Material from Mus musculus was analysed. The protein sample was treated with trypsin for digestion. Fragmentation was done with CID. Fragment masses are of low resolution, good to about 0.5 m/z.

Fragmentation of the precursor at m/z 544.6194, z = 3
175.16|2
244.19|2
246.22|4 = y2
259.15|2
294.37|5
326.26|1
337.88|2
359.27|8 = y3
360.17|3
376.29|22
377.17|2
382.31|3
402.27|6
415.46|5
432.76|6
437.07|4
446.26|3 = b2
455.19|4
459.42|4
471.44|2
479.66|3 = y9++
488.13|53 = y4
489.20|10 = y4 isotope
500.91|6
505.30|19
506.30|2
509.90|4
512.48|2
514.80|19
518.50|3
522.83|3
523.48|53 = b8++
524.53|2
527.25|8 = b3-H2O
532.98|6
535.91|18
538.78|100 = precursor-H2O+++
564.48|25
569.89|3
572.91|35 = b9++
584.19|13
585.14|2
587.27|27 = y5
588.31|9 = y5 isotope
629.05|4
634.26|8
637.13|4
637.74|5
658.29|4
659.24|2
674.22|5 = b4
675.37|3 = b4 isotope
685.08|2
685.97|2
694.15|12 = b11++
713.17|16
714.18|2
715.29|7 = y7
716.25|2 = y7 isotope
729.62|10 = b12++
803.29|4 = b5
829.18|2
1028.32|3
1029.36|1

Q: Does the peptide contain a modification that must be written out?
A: Yes, the following: a TMT 6/10/11-plex tag on the N-terminus.

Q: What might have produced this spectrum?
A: (+229.16)-SEVEENGAVEIAR [very high]

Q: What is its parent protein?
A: cAMP-dependent protein kinase type II-beta regulatory subunit (Prkar2b, P31324), residues 329 to 341.

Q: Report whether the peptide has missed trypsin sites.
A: Zero missed sites.